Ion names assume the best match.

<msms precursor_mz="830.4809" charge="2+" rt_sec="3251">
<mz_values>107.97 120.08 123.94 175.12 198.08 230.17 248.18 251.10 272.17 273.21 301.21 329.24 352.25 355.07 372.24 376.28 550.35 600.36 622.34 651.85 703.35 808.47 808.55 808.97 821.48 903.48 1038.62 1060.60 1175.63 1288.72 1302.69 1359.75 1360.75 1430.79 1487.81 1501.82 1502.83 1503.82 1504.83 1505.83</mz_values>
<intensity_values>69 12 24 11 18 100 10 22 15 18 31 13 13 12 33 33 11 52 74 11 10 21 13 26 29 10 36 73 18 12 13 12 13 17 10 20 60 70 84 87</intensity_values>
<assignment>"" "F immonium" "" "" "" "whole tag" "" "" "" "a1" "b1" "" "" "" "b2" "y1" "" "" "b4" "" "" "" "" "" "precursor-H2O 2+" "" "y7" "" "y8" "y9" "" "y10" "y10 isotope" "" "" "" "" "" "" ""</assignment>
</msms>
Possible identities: {"[+229.1629]-AAIDGIITFMK[+229.1629] with a sodium ion in place of a proton (+21.982 Da); the site is not settled": 0.90}
Protein: Triosephosphate isomerase (E2IQA7)
Location: 20-30

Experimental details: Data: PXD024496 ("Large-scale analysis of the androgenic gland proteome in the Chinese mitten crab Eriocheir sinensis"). Sample source (organism): Eriocheir sinensis. Androgenic glands ground in liquid nitrogen, sonicated in lysis buffer, proteins digested; peptides likely fractionated and analysed by LC-MS/MS on a Q Exactive HF. The sample: material: androgenic gland. The digest was prepared with trypsin. Fragmentation: HCD; instrument: Q Exactive HF.